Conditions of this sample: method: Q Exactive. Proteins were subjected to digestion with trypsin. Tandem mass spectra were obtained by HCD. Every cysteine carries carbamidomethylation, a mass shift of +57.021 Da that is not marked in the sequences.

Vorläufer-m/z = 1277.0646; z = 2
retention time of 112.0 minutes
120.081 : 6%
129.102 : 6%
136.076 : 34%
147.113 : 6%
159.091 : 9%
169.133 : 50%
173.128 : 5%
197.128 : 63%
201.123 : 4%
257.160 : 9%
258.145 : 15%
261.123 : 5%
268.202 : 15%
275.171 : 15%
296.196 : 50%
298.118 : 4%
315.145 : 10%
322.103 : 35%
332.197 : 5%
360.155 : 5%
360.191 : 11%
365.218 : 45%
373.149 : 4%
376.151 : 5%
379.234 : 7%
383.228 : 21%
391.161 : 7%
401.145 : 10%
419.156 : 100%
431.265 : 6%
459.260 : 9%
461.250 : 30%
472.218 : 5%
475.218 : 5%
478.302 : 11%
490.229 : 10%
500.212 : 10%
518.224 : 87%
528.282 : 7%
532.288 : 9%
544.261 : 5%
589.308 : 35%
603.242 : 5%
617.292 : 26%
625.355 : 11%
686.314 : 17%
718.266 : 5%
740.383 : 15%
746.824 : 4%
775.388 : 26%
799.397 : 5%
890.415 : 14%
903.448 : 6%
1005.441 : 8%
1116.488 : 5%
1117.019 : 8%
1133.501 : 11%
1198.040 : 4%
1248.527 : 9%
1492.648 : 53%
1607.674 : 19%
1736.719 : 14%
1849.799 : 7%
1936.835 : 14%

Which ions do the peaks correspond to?
120.08,imm(F)
129.10,y1-H2O
136.08,imm(Y)
147.11,y1
159.09,imm(W)
169.13,PV-CO internal
173.13,SI-CO internal
197.13,PV internal
201.12,SI internal
257.16,y2-H2O
258.15,y2-NH3
261.12,YP internal
275.17,y2
296.20,PVV internal
315.15,WQ internal
322.10,b2
360.16,DPF internal
360.19,YPV internal
383.23,PVVS internal
391.16,a3
401.15,b3-H2O
419.16,b3
459.26,YPVV internal
461.25,y3
490.23,a4
500.21,b4-H2O
518.22,b4
532.29,y4
589.31,y5
603.24,PFDQD internal
617.29,b5
625.36,PVVSIE internal
686.31,b6-H2O
718.27,PFDQDD internal
746.82,y12++
775.39,y6
799.40,b7-H2O
890.42,y7
1005.44,y8
1133.50,y9
1198.04,y20++
1248.53,y10
1492.65,y12
1607.67,y13
1736.72,y14
1849.80,y15
1936.84,y16

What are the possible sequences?
(+43.01)-DYPVVSIEDPFDQDDWGAWQK
Confidence: almost certain

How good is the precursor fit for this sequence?
The calculated m/z is 1277.0639, so the error is +0.6 ppm.

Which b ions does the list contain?
b2, b3, b4 and b5.